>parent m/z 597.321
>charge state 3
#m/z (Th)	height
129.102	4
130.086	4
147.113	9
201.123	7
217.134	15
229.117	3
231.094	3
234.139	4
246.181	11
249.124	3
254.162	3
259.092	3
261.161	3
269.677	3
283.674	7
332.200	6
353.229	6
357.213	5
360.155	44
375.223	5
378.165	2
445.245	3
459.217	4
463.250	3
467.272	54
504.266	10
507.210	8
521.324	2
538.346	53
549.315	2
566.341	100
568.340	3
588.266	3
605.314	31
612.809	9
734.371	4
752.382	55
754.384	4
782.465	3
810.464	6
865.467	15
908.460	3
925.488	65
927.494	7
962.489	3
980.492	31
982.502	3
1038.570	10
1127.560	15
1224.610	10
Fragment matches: y1-H2O+ (129.10), y1-NH3+ (130.09), y1+ (147.11), int(DI-CO) (201.12), int(DI) (229.12), b4++ (234.14), y2+ (246.18), int(FT) (249.12), b2+ (254.16), int(EE) (259.09), int(IF) (261.16), b5++ (283.67), b6++ (332.20), b3+ (353.23), y3-H2O+ (357.21), int(PFD) (360.16), y3+ (375.22), int(FTE) (378.17), b8++ (463.25), b4+ (467.27), y4+ (504.27), int(FTEE) (507.21), a5+ (538.35), b5-NH3+ (549.32), b5+ (566.34), y5+ (605.31), y10++ (612.81), y6-H2O+ (734.37), y6+ (752.38), a7+ (782.47), b7+ (810.46), y7+ (865.47), b8-NH3+ (908.46), b8+ (925.49), y8-H2O+ (962.49), y8+ (980.49), b9+ (1038.57), y9+ (1127.56), y10+ (1224.61)
Assignment: RPVNVPFDIFTEEVK, high, 99%
PTMs: none
Share of listed intensity explained: 93%
Protein match: Potassium voltage-gated channel subfamily A member 4 (Kcna4, Q61423)
Taxon: Mus musculus
Order taken from the database: R1-P2

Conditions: The sample was sourced from Mus musculus. Conditions of this sample: material: brain. Protease for the digest: trypsin. The experiment used Q Exactive as its mass spectrometer.